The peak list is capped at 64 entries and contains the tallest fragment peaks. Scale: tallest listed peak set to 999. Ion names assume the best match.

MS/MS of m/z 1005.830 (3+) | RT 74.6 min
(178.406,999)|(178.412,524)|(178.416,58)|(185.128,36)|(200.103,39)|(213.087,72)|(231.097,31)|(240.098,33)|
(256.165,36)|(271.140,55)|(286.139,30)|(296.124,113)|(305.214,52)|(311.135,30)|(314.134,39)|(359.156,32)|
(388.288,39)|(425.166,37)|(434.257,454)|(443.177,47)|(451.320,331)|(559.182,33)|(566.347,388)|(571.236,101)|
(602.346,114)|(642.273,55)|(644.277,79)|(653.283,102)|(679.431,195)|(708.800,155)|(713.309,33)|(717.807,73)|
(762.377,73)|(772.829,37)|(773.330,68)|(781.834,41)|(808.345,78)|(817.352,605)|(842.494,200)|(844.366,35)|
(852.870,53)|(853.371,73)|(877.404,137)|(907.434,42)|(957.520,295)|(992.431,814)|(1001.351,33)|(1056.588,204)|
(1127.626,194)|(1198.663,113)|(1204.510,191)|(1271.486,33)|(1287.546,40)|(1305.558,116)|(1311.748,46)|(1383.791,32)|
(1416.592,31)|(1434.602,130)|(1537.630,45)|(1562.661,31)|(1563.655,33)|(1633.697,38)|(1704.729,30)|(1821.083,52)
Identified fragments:
AL internal	185.128
QA internal	200.103
DP internal	213.087
TE internal	231.097
AAL internal	256.165
QAA internal	271.140
AVD internal	286.139
PDT-H2O internal	296.124
tag ion	305.214
PDT internal	314.134
TEQ internal	359.156
b1	434.257
PDTE internal	443.177
y1	451.320
PAC[Carbamidomethyl]DD internal	559.182
y2	566.347
PDTEQ internal	571.236
b3	602.346
PDTEQA internal	642.273
y3	679.431
b4	762.377
y4	842.494
b5	877.404
y5	957.520
b6	992.431
y6	1056.588
y7	1127.626
y8	1198.663
b8	1204.510
b9-H2O	1287.546
b9	1305.558
y9	1311.748
b10-H2O	1416.592
b10	1434.602
b11	1562.661
b11 M+1	1563.655
b12	1633.697
b13	1704.729
Putative peptide: [TMTpro]-EPAC[Carbamidomethyl]DDPDTEQAALAAVDYIN[Deamidated]K[TMTpro] - 99%
Modified residues: a TMTpro tag on the N-terminus, carbamidomethylation on C4, deamidation on N21 and a TMTpro tag on K22; Theoretical neutral mass: 3014.4676 Da; Intensity explained: 59%; Taxon: Bos taurus; Residues the ladder does not order: P2-A3, P7-D8

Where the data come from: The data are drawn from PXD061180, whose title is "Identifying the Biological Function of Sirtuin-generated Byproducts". The analysed material came from Homo sapiens. Recorded for this sample: strain: HCT116; material: cell lysate; extract: soluble fraction after 48-58 °C heat gradient; multiplexed treatments: water control, O-acetyl-ADP-ribose, ADP-ribose, nicotinamide, NAD, AMP (1 mM each). The protease used was trypsin. The fragmentation method was HCD, and the measurements were made on Orbitrap Fusion Lumos.